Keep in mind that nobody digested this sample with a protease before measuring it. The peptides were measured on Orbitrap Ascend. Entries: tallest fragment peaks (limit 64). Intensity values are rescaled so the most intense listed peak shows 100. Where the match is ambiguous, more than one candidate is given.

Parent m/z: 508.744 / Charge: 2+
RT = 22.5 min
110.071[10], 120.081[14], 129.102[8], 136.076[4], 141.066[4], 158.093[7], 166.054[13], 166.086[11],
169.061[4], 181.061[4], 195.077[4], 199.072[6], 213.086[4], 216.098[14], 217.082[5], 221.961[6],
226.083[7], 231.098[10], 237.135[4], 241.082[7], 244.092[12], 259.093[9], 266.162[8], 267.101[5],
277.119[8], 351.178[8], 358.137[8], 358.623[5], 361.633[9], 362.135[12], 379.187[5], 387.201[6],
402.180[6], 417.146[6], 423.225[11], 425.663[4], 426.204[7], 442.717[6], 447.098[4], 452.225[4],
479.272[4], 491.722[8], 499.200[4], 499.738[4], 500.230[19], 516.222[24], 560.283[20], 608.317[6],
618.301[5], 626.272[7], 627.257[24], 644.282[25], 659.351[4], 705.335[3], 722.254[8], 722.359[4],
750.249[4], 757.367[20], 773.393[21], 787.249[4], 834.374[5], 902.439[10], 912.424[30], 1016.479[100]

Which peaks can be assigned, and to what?
H immonium	110.071
F immonium	120.081
y1	166.086
a2	216.098
b2-18	226.083
b2	244.092
y2-18	277.119
internal NVH	351.178
b3	358.137
y6^2	387.201
y3	423.225
b7^2	426.204
y7-18^2	442.717
internal NVHK	479.272
precursor-18^2	499.738
precursor-17^2	500.230
y4	560.283
y5	659.351
b6-17	705.335
b6	722.359
y6	773.393
b7-17	834.374
y7	902.439
precursor	1016.479

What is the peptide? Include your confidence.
{"NENVHKEF": "99%"}

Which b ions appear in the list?
b2, b3, b6 and b7.